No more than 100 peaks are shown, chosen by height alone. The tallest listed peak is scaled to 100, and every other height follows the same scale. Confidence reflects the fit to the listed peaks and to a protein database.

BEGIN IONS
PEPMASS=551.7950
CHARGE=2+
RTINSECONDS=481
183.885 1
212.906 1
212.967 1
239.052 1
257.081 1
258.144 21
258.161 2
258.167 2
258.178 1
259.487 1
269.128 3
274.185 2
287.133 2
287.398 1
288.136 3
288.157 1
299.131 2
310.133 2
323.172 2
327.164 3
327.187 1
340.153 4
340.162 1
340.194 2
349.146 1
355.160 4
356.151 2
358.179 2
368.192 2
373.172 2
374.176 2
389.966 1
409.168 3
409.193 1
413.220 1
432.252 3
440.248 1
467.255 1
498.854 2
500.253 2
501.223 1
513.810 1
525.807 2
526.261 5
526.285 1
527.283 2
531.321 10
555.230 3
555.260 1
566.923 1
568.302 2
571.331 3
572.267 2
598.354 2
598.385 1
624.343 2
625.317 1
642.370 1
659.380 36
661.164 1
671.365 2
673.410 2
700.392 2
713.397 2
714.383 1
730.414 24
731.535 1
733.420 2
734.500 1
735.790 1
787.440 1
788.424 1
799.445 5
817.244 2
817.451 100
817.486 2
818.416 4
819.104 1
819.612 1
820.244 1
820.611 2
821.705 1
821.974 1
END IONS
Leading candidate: [+57.0215]-DLSAGAVSAVR
Match probability: 0.65
Alternative assignments: D[+57.0215]LSAGAVSAVR [0.10]
Ion assignments for the leading candidate: 258.144 a2, 274.185 y2, 287.133 internal SAGA, 355.160 b3-H2O, 373.172 b3, 432.252 y4, 501.223 b5, 531.321 y5, 572.267 b6, 659.380 y7, 713.397 y8-NH3, 730.414 y8, 799.445 y9-H2O, 817.451 y9

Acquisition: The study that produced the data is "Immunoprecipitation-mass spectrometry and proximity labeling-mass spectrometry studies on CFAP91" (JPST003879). The specimen is from Mus musculus. The study asks which proteins interact with or lie close to the radial spoke 3 protein CFAP91 in mouse testis and sperm. Testis lysates from wild-type mice and from Cfap91 knockout mice rescued with a CFAP91-BioID2-3xFLAG transgene were immunoprecipitated with anti-FLAG. Sperm from the same genotypes were biotin-labelled and streptavidin pull-downs were analysed by LC-MS/MS. Protein cleavage by trypsin.